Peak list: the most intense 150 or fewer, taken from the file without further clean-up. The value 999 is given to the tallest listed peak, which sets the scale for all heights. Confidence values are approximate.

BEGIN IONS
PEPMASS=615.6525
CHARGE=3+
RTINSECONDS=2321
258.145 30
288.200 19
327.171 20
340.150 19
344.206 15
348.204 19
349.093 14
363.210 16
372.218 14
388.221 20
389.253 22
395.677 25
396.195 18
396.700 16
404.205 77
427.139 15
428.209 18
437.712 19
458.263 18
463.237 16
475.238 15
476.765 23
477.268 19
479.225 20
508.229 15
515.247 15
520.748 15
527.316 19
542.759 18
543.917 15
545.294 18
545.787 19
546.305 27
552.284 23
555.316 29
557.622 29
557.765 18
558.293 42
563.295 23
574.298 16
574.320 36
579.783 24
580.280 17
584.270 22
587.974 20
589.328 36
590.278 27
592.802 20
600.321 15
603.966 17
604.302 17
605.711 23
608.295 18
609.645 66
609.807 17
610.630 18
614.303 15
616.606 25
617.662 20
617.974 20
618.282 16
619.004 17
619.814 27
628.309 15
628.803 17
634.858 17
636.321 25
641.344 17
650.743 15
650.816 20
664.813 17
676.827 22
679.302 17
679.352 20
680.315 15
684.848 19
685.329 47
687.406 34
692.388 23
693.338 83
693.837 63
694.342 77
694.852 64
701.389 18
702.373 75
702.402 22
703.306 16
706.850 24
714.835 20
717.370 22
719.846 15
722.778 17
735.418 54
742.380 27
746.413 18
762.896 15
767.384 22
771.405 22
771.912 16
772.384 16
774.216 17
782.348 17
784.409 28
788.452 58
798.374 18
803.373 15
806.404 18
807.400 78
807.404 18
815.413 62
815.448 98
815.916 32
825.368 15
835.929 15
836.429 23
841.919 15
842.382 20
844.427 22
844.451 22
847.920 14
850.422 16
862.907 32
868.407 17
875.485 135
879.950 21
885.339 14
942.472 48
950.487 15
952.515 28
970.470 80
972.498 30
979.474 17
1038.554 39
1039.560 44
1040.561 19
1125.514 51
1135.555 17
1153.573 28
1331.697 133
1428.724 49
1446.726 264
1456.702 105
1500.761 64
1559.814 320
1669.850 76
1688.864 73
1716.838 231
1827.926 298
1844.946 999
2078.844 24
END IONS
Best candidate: KSELPHDYSTLNALEK
Match probability: 99%
Also possible: nothing close
Theoretical neutral mass: 1843.9316 Da
Error: +2.2 ppm
Share of listed intensity explained: 45%
Neutral mass: 1843.936 Da
Annotation: 1844.946 p, 1716.838 y15, 875.485 y8, 1456.702 b13, 693.338 b12^2, 970.470 b8, 807.400 b7, 694.342 b12^2 2nd isotope, 404.205 b7^2, 609.645 p-H2O^3, 1500.761 y13, 693.837 b12^2 isotope, 815.413 y14^2, 788.452 y7, 1428.724 a13, 942.472 a8, 1039.560 y9 isotope, 1038.554 y9, 574.320 y5, 687.406 y6, 815.916 y14^2 isotope, 258.145 y2-H2O, 555.316 b5, 1153.573 y10, 742.380 y13-NH3^2, 636.321 b11^2, 579.783 b10^2, 327.171 b3-H2O, 348.204 int(LPH), 1040.561 y9 2nd isotope, 527.316 a5, 458.263 b4, 806.404 y14-H2O^2, 1135.555 y10-H2O, 580.280 b10^2 isotope, 850.422 y15-NH3^2, 719.846 b13-H2O^2, 344.206 y6^2, 520.748 b9-NH3^2, 372.218 y3-NH3

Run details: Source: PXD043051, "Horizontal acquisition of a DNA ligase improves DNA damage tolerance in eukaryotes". Origin (species): Adineta vaga. Conditions of this sample: material: whole animal soluble protein extract. Protease used: trypsin. Spectra were acquired on timsTOF Pro.